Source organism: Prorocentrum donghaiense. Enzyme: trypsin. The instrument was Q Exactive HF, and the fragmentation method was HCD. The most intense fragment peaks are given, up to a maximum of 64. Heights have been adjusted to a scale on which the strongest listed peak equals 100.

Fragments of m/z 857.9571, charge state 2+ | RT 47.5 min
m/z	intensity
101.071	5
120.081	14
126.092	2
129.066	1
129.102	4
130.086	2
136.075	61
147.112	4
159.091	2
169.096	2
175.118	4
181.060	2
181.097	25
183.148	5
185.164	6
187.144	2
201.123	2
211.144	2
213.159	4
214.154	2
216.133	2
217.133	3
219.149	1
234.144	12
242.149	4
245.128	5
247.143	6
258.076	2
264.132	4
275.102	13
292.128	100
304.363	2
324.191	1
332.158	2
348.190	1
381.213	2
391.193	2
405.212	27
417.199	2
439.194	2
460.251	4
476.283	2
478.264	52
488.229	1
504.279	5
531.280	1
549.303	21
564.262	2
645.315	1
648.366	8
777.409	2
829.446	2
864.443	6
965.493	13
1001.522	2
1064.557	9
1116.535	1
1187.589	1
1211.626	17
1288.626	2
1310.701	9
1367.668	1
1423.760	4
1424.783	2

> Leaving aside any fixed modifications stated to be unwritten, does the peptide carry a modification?
The answer is no.

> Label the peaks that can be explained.
m/z 147.112: y1 +K
m/z 234.144: y2 +S
m/z 381.213: y3 +F
m/z 478.264: y4 +P
m/z 549.303: y5 +A
m/z 648.366: y6 +V
m/z 777.409: y7 +E
m/z 864.443: y8 +S
m/z 965.493: y9 +T
m/z 1064.557: y10 +V
m/z 1211.626: y11 +F
m/z 1310.701: y12 +V
m/z 292.128: b2 +YQ
m/z 405.212: b3 +I
m/z 504.279: b4 +V
m/z 129.102: y1-H2O
m/z 130.086: y1-NH3
m/z 216.133: y2-H2O
m/z 460.251: y4-H2O
m/z 275.102: b2-NH3
m/z 264.132: a2
m/z 476.283: a4
m/z 169.096: AP internal
m/z 185.164: IV-CO internal
m/z 201.123: VT internal
m/z 213.159: IV internal
m/z 214.154: QI-CO internal
m/z 217.133: PF-CO internal
m/z 219.149: VF-CO internal
m/z 242.149: QI internal
m/z 245.128: PF internal
m/z 247.143: VF internal
m/z 332.158: PFS internal
m/z 348.190: FVT internal
m/z 417.199: VTSE internal
m/z 101.071: imm(Q)
m/z 120.081: imm(F)
m/z 136.075: imm(Y)

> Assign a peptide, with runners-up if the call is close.
YQIVFVTSEVAPFSK (99%)

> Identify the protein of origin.
Granule-bound starch synthase 1, chloroplastic/amyloplastic (PCOR1329_LOCUS80560, A0ABN9XWZ1, Prorocentrum cordatum), residues 316 to 330 (other genes whose proteins hold it: 1).

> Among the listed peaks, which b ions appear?
b2, b3 and b4.

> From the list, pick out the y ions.
y1, y2, y3, y4, y5, y6, y7, y8, y9, y10, y11 and y12.

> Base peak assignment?
Identity of m/z 292.128: b2 - the first 2 residues (YQ), charge 1+.